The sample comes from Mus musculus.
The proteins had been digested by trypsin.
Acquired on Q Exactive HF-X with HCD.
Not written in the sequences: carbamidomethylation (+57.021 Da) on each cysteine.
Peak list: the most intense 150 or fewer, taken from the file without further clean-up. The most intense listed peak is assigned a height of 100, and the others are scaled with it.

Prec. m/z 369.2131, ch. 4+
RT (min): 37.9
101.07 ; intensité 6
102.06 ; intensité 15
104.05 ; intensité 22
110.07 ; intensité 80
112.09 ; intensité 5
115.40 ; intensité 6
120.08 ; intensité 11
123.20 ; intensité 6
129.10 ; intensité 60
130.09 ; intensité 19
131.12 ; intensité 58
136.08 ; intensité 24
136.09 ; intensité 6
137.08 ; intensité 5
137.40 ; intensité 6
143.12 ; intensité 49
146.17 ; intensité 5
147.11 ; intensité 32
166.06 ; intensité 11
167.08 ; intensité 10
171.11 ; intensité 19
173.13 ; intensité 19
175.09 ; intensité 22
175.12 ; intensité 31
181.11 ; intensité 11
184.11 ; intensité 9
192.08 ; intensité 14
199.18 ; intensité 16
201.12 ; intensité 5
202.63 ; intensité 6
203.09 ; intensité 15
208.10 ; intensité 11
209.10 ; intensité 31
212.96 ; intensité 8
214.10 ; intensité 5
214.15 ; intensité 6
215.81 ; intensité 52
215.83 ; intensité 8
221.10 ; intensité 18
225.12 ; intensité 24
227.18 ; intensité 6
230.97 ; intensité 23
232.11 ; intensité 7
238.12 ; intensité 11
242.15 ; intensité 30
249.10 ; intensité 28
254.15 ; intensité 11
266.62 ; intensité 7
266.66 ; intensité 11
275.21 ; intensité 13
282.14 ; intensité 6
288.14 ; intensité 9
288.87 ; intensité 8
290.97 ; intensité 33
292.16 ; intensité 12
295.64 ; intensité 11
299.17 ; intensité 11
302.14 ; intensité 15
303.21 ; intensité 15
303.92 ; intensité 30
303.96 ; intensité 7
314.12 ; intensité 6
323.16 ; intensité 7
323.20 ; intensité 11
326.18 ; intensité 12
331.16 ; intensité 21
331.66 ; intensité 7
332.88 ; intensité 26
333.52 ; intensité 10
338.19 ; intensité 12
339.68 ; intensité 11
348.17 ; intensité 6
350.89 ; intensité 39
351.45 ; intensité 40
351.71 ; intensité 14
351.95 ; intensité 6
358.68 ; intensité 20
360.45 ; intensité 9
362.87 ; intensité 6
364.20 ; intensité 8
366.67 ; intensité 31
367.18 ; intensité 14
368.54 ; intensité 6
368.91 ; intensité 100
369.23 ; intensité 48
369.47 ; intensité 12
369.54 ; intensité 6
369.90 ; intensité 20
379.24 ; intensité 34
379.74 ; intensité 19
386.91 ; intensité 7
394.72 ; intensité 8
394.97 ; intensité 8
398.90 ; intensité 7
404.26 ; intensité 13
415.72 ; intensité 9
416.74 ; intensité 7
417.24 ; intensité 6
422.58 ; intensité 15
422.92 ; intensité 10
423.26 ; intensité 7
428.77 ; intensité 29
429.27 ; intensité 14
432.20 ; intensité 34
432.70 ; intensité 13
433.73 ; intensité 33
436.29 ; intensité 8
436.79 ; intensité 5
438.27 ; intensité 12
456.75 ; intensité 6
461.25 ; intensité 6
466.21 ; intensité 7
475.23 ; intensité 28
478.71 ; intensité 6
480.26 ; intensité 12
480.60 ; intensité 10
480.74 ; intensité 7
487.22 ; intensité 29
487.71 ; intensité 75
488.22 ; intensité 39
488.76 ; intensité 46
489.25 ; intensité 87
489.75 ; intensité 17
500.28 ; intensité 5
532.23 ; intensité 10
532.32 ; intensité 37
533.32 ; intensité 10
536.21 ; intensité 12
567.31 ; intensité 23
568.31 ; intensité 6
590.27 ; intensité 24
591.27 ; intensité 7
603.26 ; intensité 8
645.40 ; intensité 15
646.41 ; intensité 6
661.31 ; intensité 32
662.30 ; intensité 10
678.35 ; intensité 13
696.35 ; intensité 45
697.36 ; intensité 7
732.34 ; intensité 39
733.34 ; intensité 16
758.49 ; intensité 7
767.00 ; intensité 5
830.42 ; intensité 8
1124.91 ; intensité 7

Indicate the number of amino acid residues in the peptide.
14 residues.

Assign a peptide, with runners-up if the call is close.
AHAGEHLLLGATKR
P(correct): 99%

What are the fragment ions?
102.06 immonium E
110.07 immonium H
112.09 immonium R-NH3
175.12 y1
181.11 a2
202.63 y3++
209.10 b2
215.81 y6+++
266.66 y5++
302.14 b6++
303.21 y2
323.20 y6++
351.45 y13++++
351.71 y13++++ M+1
351.95 y13++++ M+2
358.68 b7++
398.90 y11+++
404.26 y3
422.58 y12+++
422.92 y12+++ M+1
423.26 y12+++ M+2
436.29 y8++
436.79 y8++ M+1
466.21 b5
500.28 b10++
532.32 y5
533.32 y5 M+1
603.26 b6
645.40 y6
646.41 y6 M+1
758.49 y7